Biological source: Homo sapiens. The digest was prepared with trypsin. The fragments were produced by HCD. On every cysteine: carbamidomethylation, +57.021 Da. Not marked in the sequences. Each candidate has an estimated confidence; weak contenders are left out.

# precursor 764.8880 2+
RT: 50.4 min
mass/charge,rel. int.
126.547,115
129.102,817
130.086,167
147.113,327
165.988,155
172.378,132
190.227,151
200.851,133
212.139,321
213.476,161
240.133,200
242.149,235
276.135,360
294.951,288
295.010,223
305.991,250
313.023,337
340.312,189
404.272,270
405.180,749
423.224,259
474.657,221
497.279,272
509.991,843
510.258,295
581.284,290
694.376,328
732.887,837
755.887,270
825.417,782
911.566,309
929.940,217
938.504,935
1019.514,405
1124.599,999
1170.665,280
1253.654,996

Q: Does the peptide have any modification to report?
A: Yes, the peptide has oxidation on M1.

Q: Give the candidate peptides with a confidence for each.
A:
* M(+15.99)KESVLMLASFEK - 0.99

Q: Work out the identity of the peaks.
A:
- 147.113: y1
- 423.224: y3
- 510.258: y4
- 581.284: y5
- 694.376: y6
- 825.417: y7
- 938.504: y8
- 1124.599: y10
- 1253.654: y11
- 276.135: b2
- 405.180: b3
- 1019.514: b9
- 129.102: y1-18
- 130.086: y1-17
- 212.139: b2-64
- 732.887: precursor-64^2
- 755.887: precursor-18^2

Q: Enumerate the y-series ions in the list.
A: y1, y3, y4, y5, y6, y7, y8, y10 and y11.

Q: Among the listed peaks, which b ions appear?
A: b2, b3 and b9.

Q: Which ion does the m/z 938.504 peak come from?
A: Assignment for m/z 938.504: y8, i.e. the last 8 residues (LMLASFEK), charge 1+.

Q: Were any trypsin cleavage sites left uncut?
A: Yes; the enzyme missed 1, after K2.